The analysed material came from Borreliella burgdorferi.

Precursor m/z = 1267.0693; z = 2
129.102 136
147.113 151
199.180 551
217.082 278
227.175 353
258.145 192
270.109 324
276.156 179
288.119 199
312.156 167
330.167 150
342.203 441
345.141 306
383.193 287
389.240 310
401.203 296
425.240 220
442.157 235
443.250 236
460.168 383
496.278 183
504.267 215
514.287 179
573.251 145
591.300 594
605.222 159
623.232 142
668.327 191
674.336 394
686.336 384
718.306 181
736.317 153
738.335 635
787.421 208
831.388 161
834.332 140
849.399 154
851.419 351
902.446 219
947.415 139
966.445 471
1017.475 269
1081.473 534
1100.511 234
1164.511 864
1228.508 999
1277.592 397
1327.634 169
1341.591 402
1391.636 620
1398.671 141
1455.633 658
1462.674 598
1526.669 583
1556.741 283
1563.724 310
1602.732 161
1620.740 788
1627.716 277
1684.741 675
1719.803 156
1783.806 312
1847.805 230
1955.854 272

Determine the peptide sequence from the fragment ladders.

At charge 2+, a precursor m/z of 1267.0693 gives a neutral mass of 2532.124 Da.

The y-ion series, read from the C-terminus, with a start of 19.018 (water plus a proton):
y1 147.113: +128.095 = K
y2 276.156: +129.043 = E
y3 389.240: +113.084 = L/I
y4 504.267: +115.027 = D
y5 591.300: +87.033 = S
y6 738.335: +147.035 = M(+15.99)
y7 851.419: +113.084 = L/I
y8 966.445: +115.026 = D
y9 1081.473: +115.028 = D
y10 1228.508: +147.035 = M(+15.99)
y11 1341.591: +113.083 = L/I
y12 1455.633: +114.042 = N
y13 1526.669: +71.036 = A
y14 1627.716: +101.047 = T
y15 1684.741: +57.025 = G
y16 1847.805: +163.064 = Y
The whole peptide (MH+) lies 685.33 above the last y ion, matching a stretch of undetermined residues

b-ion series, N-terminus onward, starting at 1.007 (a proton):
b2 227.175: +226.168 = a mass that would fit L/I + L/I
b3 342.203: +115.028 = D
b4 443.250: +101.047 = T
b5 514.287: +71.037 = A
b7 686.336: +172.049 = a gap that may be D + G (this step gives no order)
b8 849.399: +163.063 = Y

Together the steps give [gap 226.168]DTA[gap 172.049]YGTANLM[Oxidation]DDLM[Oxidation]SDLEK, with each open stretch written as its mass. Read L as L or I.

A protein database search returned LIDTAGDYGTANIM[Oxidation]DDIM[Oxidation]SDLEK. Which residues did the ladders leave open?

226.168: LI, 226.168 by calculation
172.049: GD, 172.048 by calculation
The whole peptide comes to 2532.125 Da, against 2532.124 measured.

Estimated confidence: firm, 99%
Assignments:
  129.10 y1-H2O
  147.11 y1
  199.18 a2
  217.08 int(DT)
  227.18 b2
  258.15 y2-H2O
  270.11 int(DTA-H2O)
  276.16 y2
  288.12 int(DTA)
  312.16 int(IDT-H2O)
  330.17 int(IDT)
  342.20 b3
  345.14 int(DTAG)
  389.24 y3
  401.20 int(IDTA)
  425.24 b4-H2O
  443.25 b4
  496.28 b5-H2O
  504.27 y4
  514.29 b5
  591.30 y5
  668.33 b7-H2O
  674.34 y6-CH4SO
  686.34 b7
  738.34 y6
  787.42 y7-CH4SO
  831.39 b8-H2O
  849.40 b8
  851.42 y7
  902.45 y8-CH4SO
  966.45 y8
  1017.48 y9-CH4SO
  1081.47 y9
  1164.51 y10-CH4SO
  1228.51 y10
  1277.59 y11-CH4SO
  1341.59 y11
  1391.64 y12-CH4SO
  1455.63 y12
  1462.67 y13-CH4SO
  1526.67 y13
  1563.72 y14-CH4SO
  1620.74 y15-CH4SO
  1627.72 y14
  1684.74 y15
  1783.81 y16-CH4SO
  1847.81 y16
  1955.85 y18-CH4SO